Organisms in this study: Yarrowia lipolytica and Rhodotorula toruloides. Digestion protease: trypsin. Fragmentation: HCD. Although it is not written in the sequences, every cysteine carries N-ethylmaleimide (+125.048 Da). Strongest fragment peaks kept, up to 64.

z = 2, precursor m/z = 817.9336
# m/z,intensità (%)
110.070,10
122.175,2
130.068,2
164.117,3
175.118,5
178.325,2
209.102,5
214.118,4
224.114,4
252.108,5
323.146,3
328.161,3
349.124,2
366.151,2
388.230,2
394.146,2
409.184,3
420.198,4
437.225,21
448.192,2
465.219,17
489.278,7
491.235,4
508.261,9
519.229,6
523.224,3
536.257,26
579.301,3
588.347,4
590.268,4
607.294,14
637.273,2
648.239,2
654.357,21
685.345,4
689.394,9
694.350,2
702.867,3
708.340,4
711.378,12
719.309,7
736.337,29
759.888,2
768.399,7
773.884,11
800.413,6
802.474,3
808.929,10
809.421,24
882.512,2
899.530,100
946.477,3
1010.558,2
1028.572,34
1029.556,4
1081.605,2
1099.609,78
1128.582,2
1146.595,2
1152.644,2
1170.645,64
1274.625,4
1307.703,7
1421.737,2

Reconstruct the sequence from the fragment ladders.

For the precursor at m/z 817.9336 in charge state 2+, the neutral mass is 1633.853 Da.

y series, C-terminal end first, starting from the mass of water plus a proton (19.018):
y1 175.118: +156.100 = R
y3 388.230: +213.112 = a gap (could be G + R, or N + V, in either order)
y4 489.278: +101.048 = T
y5 588.347: +99.069 = V
y6 689.394: +101.047 = T
y7 802.474: +113.080 = L/I
y8 899.530: +97.056 = P
y9 1028.572: +129.042 = E
y10 1099.609: +71.037 = A
y11 1170.645: +71.036 = A
y12 1307.703: +137.058 = H
y13 1421.737: +114.034 = N
The last y ion falls 213.12 short of MH+, which corresponds to a gap (could be G + R, or N + V, in either order)

b series from the N-terminal end, starting value H+ (1.007):
b2 214.118: +213.111 = a gap (could be G + R, or N + V, in either order)
b3 328.161: +114.043 = N
b4 465.219: +137.058 = H
b5 536.257: +71.038 = A
b6 607.294: +71.037 = A
b7 736.337: +129.043 = E
b9 946.477: +210.140 = a gap (could be L/I + P, in either order)
b11 1146.595: +200.118 = a gap (could be L/I + S, or T + V, in either order)

Partial sequence: <gap 213.111>NHAAEPLTVT<gap 213.112>R. L = Leu or Ile.

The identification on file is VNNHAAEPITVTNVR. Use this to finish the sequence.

VN accounts for the 213.111 gap (calc. 213.111).
NV accounts for the 213.112 gap (calc. 213.111).
The whole peptide comes to 1633.854 Da, against 1633.853 measured.

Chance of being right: 99%
Peak assignments:
imm H: 110.07
y1: 175.12
int HA: 209.10
b2: 214.12
int NH-28: 224.11
int NH: 252.11
int NHA: 323.15
b3: 328.16
int NNH: 366.15
y3: 388.23
int HAAE: 409.18
a4: 437.23
b4-17: 448.19
b4: 465.22
y4: 489.28
a5: 508.26
b5-17: 519.23
b5: 536.26
a6: 579.30
y5: 588.35
b6-17: 590.27
b6: 607.29
y12^2: 654.36
y6: 689.39
y13-17^2: 702.87
a7: 708.34
y13^2: 711.38
b7-17: 719.31
b7: 736.34
y14-17^2: 759.89
y14^2: 768.40
y7: 802.47
precursor-18^2: 808.93
precursor-17^2: 809.42
y8: 899.53
b9: 946.48
y9-18: 1010.56
y9: 1028.57
y10-18: 1081.61
y10: 1099.61
b11-18: 1128.58
b11: 1146.60
y11-18: 1152.64
y11: 1170.65
y12: 1307.70
y13: 1421.74